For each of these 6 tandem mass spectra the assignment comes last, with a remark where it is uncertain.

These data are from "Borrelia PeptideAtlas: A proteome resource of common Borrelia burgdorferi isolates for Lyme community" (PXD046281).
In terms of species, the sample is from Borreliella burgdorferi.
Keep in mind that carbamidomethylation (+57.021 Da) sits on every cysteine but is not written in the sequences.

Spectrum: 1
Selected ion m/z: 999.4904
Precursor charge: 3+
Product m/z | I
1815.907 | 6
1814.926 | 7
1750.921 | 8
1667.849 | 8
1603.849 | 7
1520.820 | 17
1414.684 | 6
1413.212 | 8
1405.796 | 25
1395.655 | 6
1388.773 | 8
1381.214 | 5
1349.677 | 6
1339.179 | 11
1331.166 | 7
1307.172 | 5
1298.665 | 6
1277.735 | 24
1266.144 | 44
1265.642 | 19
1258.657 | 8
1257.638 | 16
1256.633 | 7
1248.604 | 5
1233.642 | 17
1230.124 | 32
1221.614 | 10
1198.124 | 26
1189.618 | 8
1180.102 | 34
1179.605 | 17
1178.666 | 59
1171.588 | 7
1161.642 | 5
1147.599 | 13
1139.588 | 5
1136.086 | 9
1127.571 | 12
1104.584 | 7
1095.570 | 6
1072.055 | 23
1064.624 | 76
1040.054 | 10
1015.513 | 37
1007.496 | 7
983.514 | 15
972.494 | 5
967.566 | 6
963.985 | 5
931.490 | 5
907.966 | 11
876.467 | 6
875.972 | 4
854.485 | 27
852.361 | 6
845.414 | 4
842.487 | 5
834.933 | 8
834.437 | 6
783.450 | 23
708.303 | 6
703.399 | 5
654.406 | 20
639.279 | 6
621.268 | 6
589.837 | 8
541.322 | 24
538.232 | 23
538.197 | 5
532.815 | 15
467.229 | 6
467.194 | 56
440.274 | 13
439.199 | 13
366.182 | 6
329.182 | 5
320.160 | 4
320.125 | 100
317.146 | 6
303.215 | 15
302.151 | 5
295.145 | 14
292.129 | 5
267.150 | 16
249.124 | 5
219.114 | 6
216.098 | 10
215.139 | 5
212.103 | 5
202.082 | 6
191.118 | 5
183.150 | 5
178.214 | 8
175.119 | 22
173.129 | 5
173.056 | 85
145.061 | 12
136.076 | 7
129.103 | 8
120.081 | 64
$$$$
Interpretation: (+42.01)-EFFATSQLSQFM(+15.99)DQVNPLAELTHKR at M+1 (confident, 99%)
Calculated mass: 2994.4546 Da | Explained intensity: 66% | Precursor neutral mass: 2995.449 Da (M+1 peak)
What each peak is: 175.119 -> y1, 303.215 -> y2, 440.274 -> y3, 541.322 -> y4, 654.406 -> y5, 783.450 -> y6, 854.485 -> y7, 967.566 -> y8, 1064.624 -> y9, 532.815 -> y9++, 1178.666 -> y10, 589.837 -> y10++, 1277.735 -> y11, 1405.796 -> y12, 703.399 -> y12++, 1520.820 -> y13, 1667.849 -> y14, 834.437 -> y14++, 1814.926 -> y15, 907.966 -> y15++, 1015.513 -> y17++, 1072.055 -> y18++, 1136.086 -> y19++, 1179.605 -> y20++, 1230.124 -> y21++, 1265.642 -> y22++, 1339.179 -> y23++, 1161.642 -> y10-NH3, 1388.773 -> y12-NH3, 1603.849 -> y14-CH4SO, 1750.921 -> y15-CH4SO, 875.972 -> y15-CH4SO++, 983.514 -> y17-CH4SO++, 1040.054 -> y18-CH4SO++, 1127.571 -> y19-NH3++, 1147.599 -> y20-CH4SO++, 1198.124 -> y21-CH4SO++, 1221.614 -> y21-NH3++, 1233.642 -> y22-CH4SO++, 1256.633 -> y22-H2O++, 1307.172 -> y23-CH4SO++, 191.118 -> int(FA-CO), 212.103 -> int(NP), 215.139 -> int(LT), 216.098 -> int(SQ), 219.114 -> int(FA), 267.150 -> int(FF-CO), 295.145 -> int(FF), 302.151 -> int(FAT-H2O), 317.146 -> int(TSQ), 320.160 -> int(FAT), 329.182 -> int(SQL), 366.182 -> int(FFA), 467.229 -> int(FFAT), 538.197 -> int(QFM(+15.99)D), 120.081 -> immonium F, 834.933 -> y14++ M+1, 876.467 -> y15-CH4SO++ M+1, 1180.102 -> y20++ M+1, 1266.144 -> y22++ M+1, 1815.907 -> y15 M+1

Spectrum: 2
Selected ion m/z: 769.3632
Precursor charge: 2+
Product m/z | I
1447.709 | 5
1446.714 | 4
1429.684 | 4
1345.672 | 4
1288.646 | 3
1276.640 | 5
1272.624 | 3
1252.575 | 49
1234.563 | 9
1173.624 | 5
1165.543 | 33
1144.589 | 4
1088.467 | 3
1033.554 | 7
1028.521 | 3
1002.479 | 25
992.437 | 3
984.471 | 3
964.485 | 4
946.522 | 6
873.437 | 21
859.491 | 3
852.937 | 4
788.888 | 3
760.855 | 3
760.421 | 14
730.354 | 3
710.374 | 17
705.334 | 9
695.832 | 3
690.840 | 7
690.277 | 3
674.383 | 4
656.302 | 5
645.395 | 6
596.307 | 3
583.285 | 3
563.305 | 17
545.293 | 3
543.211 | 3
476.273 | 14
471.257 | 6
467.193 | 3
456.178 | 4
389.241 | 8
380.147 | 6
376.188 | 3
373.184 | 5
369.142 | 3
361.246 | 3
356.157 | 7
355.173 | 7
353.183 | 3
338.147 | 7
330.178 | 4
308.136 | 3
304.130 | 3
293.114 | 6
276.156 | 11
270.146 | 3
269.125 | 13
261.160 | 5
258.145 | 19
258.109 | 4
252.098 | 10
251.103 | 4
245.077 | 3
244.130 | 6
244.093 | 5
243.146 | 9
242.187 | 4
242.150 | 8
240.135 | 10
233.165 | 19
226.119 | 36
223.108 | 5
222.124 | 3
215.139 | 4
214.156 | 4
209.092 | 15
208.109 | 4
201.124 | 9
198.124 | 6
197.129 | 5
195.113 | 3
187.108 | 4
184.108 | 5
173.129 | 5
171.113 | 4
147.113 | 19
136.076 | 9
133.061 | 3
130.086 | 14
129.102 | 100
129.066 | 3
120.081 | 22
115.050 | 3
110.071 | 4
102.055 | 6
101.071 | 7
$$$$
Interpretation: (+42.01)-N(+0.98)KSYEYFSSLEK (likely, 75%); (+42.01)-NKSYEYFSSLEK at M+1 (unlikely, 15%)
Precursor neutral mass: 1536.712 Da
What each peak is (top candidate): 147.113 -> y1, 276.156 -> y2, 389.241 -> y3, 476.273 -> y4, 563.305 -> y5, 710.374 -> y6, 873.437 -> y7, 1002.479 -> y8, 1165.543 -> y9, 1252.575 -> y10, 690.840 -> y11++, 129.102 -> y1-H2O, 130.086 -> y1-NH3, 545.293 -> y5-H2O, 984.471 -> y8-H2O, 1234.563 -> y10-H2O, 258.145 -> a2, 380.147 -> int(SYE), 456.178 -> int(YEY), 543.211 -> int(SYEY), 102.055 -> immonium E, 120.081 -> immonium F, 136.076 -> immonium Y

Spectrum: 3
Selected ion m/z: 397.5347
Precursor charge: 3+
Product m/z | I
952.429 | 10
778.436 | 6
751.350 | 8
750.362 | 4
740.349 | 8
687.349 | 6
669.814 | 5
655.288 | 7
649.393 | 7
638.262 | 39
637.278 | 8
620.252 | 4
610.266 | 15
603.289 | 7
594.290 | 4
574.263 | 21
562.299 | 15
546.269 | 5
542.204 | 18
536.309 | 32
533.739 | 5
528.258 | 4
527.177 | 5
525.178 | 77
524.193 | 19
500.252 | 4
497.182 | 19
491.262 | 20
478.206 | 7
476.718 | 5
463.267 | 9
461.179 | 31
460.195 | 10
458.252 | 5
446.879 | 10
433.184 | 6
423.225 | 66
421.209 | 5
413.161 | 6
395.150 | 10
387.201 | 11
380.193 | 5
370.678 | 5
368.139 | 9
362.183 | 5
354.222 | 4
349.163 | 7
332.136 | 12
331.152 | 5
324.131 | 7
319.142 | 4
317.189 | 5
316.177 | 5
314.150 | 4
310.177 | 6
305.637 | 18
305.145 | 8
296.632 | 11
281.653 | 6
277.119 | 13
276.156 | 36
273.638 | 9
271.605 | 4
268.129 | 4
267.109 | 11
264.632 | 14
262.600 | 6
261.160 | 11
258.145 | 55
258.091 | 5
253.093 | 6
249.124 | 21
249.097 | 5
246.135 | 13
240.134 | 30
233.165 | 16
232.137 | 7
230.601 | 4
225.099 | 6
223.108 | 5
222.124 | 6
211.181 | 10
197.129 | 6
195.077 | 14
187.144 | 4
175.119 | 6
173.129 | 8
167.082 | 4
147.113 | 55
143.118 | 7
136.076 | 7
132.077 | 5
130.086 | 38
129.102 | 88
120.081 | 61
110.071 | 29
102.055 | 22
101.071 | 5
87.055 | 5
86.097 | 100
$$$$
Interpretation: QM(+15.99)HEILFEK (confident, 99%)
Calculated mass: 1189.5801 Da | Explained intensity: 63% | Precursor neutral mass: 1189.582 Da
What each peak is: 147.113 -> y1, 276.156 -> y2, 423.225 -> y3, 536.309 -> y4, 649.393 -> y5, 778.436 -> y6, 458.252 -> y7++, 413.161 -> b3, 542.204 -> b4, 271.605 -> b4++, 655.288 -> b5, 129.102 -> y1-H2O, 130.086 -> y1-NH3, 258.145 -> y2-H2O, 258.091 -> b2-H2O, 349.163 -> b3-CH4SO, 395.150 -> b3-H2O, 478.206 -> b4-CH4SO, 524.193 -> b4-H2O, 525.178 -> b4-NH3, 262.600 -> b4-H2O++, 637.278 -> b5-H2O, 638.262 -> b5-NH3, 319.142 -> b5-H2O++, 750.362 -> b6-H2O, 751.350 -> b6-NH3, 101.071 -> a1, 233.165 -> int(LF-CO), 249.097 -> int(HE-H2O), 249.124 -> int(FE-CO), 261.160 -> int(LF), 267.109 -> int(HE), 277.119 -> int(FE), 362.183 -> int(HEI-H2O), 380.193 -> int(HEI), 86.097 -> immonium L/I, 102.055 -> immonium E, 110.071 -> immonium H, 120.081 -> immonium F

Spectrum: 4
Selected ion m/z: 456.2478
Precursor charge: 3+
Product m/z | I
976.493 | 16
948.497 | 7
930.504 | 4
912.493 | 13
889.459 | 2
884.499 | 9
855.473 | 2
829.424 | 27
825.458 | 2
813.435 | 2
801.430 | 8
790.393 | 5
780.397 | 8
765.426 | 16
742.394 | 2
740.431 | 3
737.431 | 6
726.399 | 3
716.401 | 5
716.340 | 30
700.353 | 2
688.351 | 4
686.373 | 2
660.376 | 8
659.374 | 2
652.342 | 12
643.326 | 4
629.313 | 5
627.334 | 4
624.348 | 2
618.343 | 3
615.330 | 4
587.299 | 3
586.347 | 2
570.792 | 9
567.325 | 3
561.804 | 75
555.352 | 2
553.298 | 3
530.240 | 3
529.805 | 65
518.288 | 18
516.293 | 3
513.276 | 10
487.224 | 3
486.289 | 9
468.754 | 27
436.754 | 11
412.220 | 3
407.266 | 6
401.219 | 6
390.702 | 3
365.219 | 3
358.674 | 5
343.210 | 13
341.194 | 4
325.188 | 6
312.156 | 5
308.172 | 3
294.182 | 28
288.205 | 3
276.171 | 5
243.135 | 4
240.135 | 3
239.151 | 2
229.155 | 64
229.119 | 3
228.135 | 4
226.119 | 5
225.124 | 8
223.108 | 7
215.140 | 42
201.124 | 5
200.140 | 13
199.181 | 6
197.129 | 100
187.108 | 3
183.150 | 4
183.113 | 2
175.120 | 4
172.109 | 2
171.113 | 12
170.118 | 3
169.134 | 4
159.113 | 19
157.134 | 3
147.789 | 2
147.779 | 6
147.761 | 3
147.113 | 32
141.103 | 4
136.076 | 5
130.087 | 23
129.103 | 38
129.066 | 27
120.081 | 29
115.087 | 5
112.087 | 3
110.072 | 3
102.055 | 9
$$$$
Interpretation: EISVRPM(+15.99)EIFK at M+2 (confident, 99%)
Calculated mass: 1363.7170 Da | Explained intensity: 50% | Precursor neutral mass: 1365.722 Da (M+2 peak)
What each peak is: 147.113 -> y1, 294.182 -> y2, 407.266 -> y3, 780.397 -> y6, 390.702 -> y6++, 468.754 -> y7++, 518.288 -> y8++, 561.804 -> y9++, 618.343 -> y10++, 243.135 -> b2, 829.424 -> b7, 129.103 -> y1-H2O, 130.087 -> y1-NH3, 276.171 -> y2-H2O, 716.401 -> y6-CH4SO, 436.754 -> y7-CH4SO++, 486.289 -> y8-CH4SO++, 529.805 -> y9-CH4SO++, 586.347 -> y10-CH4SO++, 225.124 -> b2-H2O, 312.156 -> b3-H2O, 567.325 -> b5-H2O, 765.426 -> b7-CH4SO, 102.055 -> a1, 215.140 -> a2, 801.430 -> a7, 343.210 -> int(SVR), 487.224 -> int(PM(+15.99)EI), 530.240 -> int(RPM(+15.99)E), 112.087 -> immonium R-NH3, 120.081 -> immonium F

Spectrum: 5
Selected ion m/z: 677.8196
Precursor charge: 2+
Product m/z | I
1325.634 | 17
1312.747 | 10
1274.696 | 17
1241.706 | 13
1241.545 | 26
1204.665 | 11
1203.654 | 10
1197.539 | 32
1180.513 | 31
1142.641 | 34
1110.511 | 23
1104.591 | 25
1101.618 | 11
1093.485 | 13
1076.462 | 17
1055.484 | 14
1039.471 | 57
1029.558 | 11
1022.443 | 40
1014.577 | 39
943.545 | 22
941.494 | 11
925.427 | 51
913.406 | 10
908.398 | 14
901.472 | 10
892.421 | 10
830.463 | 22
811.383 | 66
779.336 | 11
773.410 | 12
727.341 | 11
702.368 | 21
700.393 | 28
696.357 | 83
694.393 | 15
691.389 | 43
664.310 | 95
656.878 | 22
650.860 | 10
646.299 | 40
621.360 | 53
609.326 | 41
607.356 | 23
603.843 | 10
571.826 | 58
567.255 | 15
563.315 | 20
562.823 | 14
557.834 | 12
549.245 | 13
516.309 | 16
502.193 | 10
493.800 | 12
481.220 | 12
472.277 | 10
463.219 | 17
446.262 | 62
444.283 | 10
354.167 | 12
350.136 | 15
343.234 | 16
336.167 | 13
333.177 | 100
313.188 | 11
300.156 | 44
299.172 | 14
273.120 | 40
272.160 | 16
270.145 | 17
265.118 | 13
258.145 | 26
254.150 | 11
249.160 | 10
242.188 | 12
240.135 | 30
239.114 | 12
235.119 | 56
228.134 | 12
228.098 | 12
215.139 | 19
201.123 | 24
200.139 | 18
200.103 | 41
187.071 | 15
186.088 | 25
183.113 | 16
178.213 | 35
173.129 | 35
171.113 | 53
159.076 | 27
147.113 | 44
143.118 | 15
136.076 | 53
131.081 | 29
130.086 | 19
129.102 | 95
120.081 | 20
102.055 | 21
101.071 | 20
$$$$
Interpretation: (+42.01)-ISANNDSYIGEK at M+2 (probable, 90%)
Calculated mass: 1351.6256 Da | Explained intensity: 38% | Precursor neutral mass: 1353.625 Da (M+2 peak)
What each peak is: 147.113 -> y1, 333.177 -> y3, 446.262 -> y4, 609.326 -> y5, 696.357 -> y6, 811.383 -> y7, 925.427 -> y8, 463.219 -> y8++, 1039.471 -> y9, 1110.511 -> y10, 1197.539 -> y11, 129.102 -> y1-H2O, 130.086 -> y1-NH3, 258.145 -> y2-H2O, 908.398 -> y8-NH3, 1022.443 -> y9-NH3, 1093.485 -> y10-NH3, 1180.513 -> y11-NH3, 215.139 -> a2, 273.120 -> int(SAN), 300.156 -> int(IGE), 102.055 -> immonium E, 136.076 -> immonium Y

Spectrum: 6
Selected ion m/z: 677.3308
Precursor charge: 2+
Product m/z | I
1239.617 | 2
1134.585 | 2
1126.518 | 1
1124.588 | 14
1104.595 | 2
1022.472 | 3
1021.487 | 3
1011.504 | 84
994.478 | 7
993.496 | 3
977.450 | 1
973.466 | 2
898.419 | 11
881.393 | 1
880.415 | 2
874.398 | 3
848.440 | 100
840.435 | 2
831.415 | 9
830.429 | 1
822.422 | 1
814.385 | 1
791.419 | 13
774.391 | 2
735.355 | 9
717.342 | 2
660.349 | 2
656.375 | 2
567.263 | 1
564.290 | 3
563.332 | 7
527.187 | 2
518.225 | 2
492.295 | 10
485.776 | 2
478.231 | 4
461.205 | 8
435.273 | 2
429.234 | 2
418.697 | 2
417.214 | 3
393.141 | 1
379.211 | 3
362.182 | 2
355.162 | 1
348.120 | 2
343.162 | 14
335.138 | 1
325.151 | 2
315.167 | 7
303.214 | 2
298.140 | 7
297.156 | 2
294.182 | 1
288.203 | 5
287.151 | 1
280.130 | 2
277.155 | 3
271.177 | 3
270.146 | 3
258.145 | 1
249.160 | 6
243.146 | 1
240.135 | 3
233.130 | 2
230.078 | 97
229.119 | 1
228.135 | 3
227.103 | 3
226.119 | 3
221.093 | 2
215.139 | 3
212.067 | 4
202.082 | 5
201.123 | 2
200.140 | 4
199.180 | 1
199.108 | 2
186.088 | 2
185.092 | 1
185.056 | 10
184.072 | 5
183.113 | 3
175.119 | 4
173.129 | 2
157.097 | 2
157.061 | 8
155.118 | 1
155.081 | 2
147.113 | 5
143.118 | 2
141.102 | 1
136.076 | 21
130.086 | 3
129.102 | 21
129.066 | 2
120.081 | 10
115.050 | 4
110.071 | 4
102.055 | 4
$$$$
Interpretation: NN(+0.98)LYGNNAGFRL (likely, 80%); N(+0.98)NLYGNNAGFRL (unlikely, 20%)
Precursor neutral mass: 1352.647 Da
What each peak is (top candidate): 288.203 -> y2, 435.273 -> y3, 492.295 -> y4, 563.332 -> y5, 791.419 -> y7, 848.440 -> y8, 1011.504 -> y9, 1124.588 -> y10, 1239.617 -> y11, 230.078 -> b2, 343.162 -> b3, 271.177 -> y2-NH3, 660.349 -> y6-NH3, 774.391 -> y7-NH3, 831.415 -> y8-NH3, 994.478 -> y9-NH3, 212.067 -> b2-H2O, 325.151 -> b3-H2O, 202.082 -> a2, 315.167 -> a3, 129.066 -> int(AG), 186.088 -> int(NA), 201.123 -> int(N(+0.98)L-CO), 221.093 -> int(YG), 229.119 -> int(N(+0.98)L), 249.160 -> int(LY-CO), 277.155 -> int(LY), 335.138 -> int(YGN), 120.081 -> immonium F, 136.076 -> immonium Y